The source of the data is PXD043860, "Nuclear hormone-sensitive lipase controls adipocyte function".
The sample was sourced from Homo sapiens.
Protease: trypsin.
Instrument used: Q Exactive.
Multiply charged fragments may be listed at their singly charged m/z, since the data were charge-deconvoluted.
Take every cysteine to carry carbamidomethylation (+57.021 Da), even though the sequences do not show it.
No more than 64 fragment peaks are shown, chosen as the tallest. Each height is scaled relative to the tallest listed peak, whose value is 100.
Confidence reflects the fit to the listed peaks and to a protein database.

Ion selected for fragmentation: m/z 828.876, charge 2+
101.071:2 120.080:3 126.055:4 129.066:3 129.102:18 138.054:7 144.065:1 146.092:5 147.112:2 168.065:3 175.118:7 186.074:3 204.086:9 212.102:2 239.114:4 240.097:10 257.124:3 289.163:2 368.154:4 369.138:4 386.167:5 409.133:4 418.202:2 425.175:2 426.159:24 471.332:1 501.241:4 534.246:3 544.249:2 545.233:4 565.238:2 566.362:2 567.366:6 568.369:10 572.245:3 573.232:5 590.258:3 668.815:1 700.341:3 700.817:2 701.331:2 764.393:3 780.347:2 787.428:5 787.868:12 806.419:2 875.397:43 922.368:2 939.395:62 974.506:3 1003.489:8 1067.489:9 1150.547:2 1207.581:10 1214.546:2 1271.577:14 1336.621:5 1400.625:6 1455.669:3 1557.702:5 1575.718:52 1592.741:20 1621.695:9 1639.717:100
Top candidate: QQEGFKPNYM[+15.9949]ENR
Assignment confidence: confident
Other possibilities: none
Modifications: oxidation on M10; Elemental formula: C70H105N21O24S; Theoretical neutral mass: 1655.7362 Da; Intensity explained: 46%; Backbone bonds with an ion: 9 of 12; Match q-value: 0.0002; Order not shown by the fragments: P7-Y9
Peak labels:
m/z 101.07: a1
m/z 120.08: F immonium
m/z 175.12: y1
m/z 239.11: b2-H2O
m/z 240.10: b2-NH3
m/z 257.12: b2
m/z 289.16: y2
m/z 368.15: b3-H2O
m/z 369.14: b3-NH3
m/z 386.17: b3
m/z 418.20: y3
m/z 425.18: b4-H2O
m/z 426.16: b4-NH3
m/z 501.24: y4-CH4SO
m/z 534.25: y8++
m/z 565.24: y4
m/z 572.25: b5-H2O
m/z 573.23: b5-NH3
m/z 590.26: b5
m/z 668.82: y11-CH4SO++
m/z 700.34: b6-H2O
m/z 700.82: y11++
m/z 701.33: b6-NH3
m/z 875.40: y7-CH4SO
m/z 922.37: y7-NH3
m/z 939.40: y7
m/z 1003.49: y8-CH4SO
m/z 1067.49: y8
m/z 1207.58: y10-CH4SO
m/z 1214.55: y9
m/z 1271.58: y10
m/z 1336.62: y11-CH4SO
m/z 1400.63: y11